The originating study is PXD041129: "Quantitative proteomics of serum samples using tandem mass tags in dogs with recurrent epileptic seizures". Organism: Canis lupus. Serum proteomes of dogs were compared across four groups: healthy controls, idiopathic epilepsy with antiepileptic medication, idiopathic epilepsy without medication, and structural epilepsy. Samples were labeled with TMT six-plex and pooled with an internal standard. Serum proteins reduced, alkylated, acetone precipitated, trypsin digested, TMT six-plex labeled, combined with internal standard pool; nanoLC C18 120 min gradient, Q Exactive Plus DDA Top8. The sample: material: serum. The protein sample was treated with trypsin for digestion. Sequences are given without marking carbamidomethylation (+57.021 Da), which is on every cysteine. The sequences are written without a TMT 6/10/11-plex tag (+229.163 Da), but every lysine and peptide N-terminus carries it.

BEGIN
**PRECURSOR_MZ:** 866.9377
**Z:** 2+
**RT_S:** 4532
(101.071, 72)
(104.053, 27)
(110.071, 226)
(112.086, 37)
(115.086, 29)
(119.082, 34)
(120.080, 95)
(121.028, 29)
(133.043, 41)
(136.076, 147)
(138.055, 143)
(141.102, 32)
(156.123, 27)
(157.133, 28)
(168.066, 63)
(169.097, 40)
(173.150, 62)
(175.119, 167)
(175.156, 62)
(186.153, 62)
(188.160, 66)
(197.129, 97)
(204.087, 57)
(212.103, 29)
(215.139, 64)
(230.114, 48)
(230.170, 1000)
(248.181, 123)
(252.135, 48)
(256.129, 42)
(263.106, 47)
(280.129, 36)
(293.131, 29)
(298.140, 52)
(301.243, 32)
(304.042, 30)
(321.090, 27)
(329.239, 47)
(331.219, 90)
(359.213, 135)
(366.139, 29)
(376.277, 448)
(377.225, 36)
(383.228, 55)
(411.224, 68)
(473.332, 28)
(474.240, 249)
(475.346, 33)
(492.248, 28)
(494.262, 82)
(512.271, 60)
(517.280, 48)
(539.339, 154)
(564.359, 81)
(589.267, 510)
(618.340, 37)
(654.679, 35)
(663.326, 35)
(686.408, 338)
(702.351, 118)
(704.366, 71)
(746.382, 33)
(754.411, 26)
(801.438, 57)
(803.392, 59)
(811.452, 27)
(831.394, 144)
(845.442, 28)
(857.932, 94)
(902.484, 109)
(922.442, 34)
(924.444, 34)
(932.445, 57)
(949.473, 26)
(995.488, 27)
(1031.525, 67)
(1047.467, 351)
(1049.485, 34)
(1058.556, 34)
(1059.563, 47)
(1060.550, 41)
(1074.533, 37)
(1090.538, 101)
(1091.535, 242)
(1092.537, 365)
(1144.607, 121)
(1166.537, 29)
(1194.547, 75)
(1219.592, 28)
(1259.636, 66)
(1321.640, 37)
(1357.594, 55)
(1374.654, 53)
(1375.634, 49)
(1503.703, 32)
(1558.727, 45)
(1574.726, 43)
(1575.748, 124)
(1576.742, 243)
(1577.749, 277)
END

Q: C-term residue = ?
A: That is lysine (K).

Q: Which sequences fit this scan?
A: {"EDDLETDFYK": "almost certain, 99%"}

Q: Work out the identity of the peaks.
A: {"230.170": "intact tag", "589.267": "b3", "376.277": "y1", "1047.467": "b7", "686.408": "y3", "474.240": "b2", "539.339": "y2", "136.076": "immonium Y", "831.394": "b5", "359.213": "b1", "1144.607": "y7", "702.351": "b4", "902.484": "y5", "120.080": "immonium F", "857.932": "parent-H2O++", "331.219": "a1", "1194.547": "b8", "1031.525": "y6", "1259.636": "y8", "932.445": "b6", "801.438": "y4", "1357.594": "b9", "1374.654": "y9", "1166.537": "a8"}

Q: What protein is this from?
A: Complement component C6 (C6, A0A8I3MKJ7), residues 269 to 278 (shared; other genes: 2).

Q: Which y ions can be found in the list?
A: y1, y2, y3, y4, y5, y6, y7, y8 and y9.

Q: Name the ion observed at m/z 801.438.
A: That peak, m/z 801.438, is y4: the last 4 residues (DFYK), charge 1+.